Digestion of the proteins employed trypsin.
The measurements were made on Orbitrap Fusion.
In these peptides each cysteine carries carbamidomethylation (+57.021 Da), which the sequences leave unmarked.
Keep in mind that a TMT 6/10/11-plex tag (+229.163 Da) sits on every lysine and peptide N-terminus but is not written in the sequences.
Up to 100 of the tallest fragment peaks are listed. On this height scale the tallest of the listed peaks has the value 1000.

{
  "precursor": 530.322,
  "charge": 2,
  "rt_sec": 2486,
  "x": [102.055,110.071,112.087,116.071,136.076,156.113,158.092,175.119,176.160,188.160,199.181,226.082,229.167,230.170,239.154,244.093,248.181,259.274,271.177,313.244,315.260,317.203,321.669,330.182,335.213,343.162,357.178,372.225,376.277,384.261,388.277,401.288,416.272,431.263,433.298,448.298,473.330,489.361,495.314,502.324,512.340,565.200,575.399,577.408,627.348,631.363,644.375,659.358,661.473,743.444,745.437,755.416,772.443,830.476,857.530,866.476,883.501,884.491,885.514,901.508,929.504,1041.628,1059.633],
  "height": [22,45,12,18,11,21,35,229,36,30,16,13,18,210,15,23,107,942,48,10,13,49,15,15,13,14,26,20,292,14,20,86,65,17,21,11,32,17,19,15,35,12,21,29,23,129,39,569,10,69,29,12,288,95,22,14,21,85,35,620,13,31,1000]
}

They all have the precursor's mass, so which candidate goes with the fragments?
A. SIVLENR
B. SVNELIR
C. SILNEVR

B, i.e. SVNELIR.

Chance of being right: 98%
Peak annotations: 175.119 y1, 401.288 y3, 644.375 y5, 743.444 y6, 372.225 y6²⁺, 317.203 b1, 416.272 b2, 659.358 b4, 772.443 b5, 158.092 y1-NH3, 271.177 y2-NH3, 384.261 y3-NH3, 627.348 y5-NH3, 755.416 b5-NH3, 388.277 a2, 502.324 a3, 631.363 a4, 1059.633 p, 343.162 internal VNE, 357.178 internal NEL, 102.055 imm E, 112.087 imm R-NH3, 230.170 cleaved tag